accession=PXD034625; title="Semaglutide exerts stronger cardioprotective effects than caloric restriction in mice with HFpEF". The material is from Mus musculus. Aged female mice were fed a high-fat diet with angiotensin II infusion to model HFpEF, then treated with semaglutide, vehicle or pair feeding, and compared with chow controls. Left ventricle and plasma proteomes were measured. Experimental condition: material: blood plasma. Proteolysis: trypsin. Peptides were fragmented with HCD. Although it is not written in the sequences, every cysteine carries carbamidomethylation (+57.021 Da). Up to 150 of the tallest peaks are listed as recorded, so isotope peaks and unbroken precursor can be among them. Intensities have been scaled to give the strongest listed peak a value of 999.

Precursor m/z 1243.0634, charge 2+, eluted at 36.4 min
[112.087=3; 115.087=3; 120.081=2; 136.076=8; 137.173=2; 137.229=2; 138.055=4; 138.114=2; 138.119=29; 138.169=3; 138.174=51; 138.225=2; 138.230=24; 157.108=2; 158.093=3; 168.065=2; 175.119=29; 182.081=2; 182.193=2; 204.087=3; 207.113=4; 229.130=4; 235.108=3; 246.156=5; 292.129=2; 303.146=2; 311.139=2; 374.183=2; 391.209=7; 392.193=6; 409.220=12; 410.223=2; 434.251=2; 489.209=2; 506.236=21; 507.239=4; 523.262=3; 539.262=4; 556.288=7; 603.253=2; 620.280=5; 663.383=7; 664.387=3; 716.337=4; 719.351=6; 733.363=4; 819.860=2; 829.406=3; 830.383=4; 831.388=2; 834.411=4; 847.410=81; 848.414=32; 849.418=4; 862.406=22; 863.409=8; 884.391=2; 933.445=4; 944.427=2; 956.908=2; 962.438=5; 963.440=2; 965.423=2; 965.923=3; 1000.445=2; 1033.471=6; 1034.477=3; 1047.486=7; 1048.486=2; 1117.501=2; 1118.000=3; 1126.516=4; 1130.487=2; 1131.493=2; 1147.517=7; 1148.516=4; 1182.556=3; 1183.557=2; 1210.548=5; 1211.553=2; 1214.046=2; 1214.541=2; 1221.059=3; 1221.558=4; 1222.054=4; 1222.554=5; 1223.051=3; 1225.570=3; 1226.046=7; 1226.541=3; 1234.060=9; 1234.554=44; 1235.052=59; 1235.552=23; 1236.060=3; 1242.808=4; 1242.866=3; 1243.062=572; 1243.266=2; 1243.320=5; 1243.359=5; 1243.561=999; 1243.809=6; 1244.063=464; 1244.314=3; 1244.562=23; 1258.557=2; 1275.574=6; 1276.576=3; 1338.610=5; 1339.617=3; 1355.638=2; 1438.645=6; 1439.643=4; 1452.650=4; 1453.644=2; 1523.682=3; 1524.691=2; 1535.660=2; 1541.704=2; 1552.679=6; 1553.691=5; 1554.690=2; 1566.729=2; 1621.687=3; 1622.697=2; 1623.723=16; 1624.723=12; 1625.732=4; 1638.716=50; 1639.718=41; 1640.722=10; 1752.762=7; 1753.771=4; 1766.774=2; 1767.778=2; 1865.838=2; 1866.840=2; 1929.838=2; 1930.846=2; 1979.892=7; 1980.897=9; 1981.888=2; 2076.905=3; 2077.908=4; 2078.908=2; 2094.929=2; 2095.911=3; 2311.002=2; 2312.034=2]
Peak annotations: parent++ = 1243.062; y6 = 847.410; parent-NH3++ isotope = 1235.052; b14 = 1638.716; parent-NH3++ = 1234.554; b14 isotope = 1639.718; y6 isotope = 848.414; y1 = 175.119; parent-NH3++ 2nd isotope = 1235.552; b7 = 862.406; b4 = 506.236; y13 = 1623.723; y13 isotope = 1624.723; y3 = 409.220; b14 2nd isotope = 1640.722; parent-H2O++ = 1234.060; y16 isotope = 1980.897; immonium Y = 136.076; b7 isotope = 863.409; b9 = 1047.486; b3 = 391.209; y14 = 1752.762; y9 = 1147.517; y4 = 556.288; y16 = 1979.892; y3-NH3 = 392.193; y12 = 1552.679; y10 = 1275.574; y8 = 1033.471; y5 = 719.351; y11 = 1438.645; y12 isotope = 1553.691; y7 = 962.438; y2 = 246.156; b5 = 620.280; b10 = 1210.548; b11 = 1338.610; a7 = 834.411; y14 isotope = 1753.771; b8 = 933.445; b6-NH3 = 716.337; a2 = 207.113; b4 isotope = 507.239; y6-NH3 = 830.383; y11 isotope = 1439.643; y2-NH3 = 229.130; y4-NH3 = 539.262; b17 isotope = 2077.908; b6 = 733.363; y13 2nd isotope = 1625.732; y6 2nd isotope = 849.418; y9 isotope = 1148.516; b12 = 1452.650; immonium R-NH3 = 112.087; b11 isotope = 1339.617; y8 isotope = 1034.477; y1-NH3 = 158.093; a10 = 1182.556; b2 = 235.108; y18-NH3++ isotope = 1118.000; b13 = 1523.682; y10 isotope = 1276.576; parent-NH3++ 3rd isotope = 1236.060; b17 = 2076.905; b16++ isotope = 965.923; b14-NH3 = 1621.687; b3-NH3 = 374.183; b13 isotope = 1524.691; b16 = 1929.838; y15 isotope = 1866.840; y16 2nd isotope = 1981.888; y17 = 2094.929; y15 = 1865.838; y7 isotope = 963.440; b15 isotope = 1767.778; b12 isotope = 1453.644; b15 = 1766.774; b16++ = 965.423; y1-H2O = 157.108; y18-NH3++ = 1117.501; internal YF = 311.139; b10 isotope = 1211.553; b9 isotope = 1048.486; y3 isotope = 410.223; b19 = 2311.002; b16-NH3++ = 956.908; b16 isotope = 1930.846; y10-NH3 = 1258.557; y12-NH3 = 1535.660; y9-NH3 = 1130.487; internal YQ = 292.129; b14++ = 819.860; y7-H2O = 944.427; immonium F = 120.081; b5-NH3 = 603.253; b17 2nd isotope = 2078.908; a10 isotope = 1183.557; b14-NH3 isotope = 1622.697; y6-NH3 isotope = 831.388; b4-NH3 = 489.209; y9-NH3 isotope = 1131.493; y12 2nd isotope = 1554.690
Interpretation: AYRDNLEANYQNADQYFYAR
Est. probability: 99%
Molecular formula: C110H153N31O36
Calculated monoisotopic mass: 2484.1095 Da
Backbone bonds with an ion: 18 of 19
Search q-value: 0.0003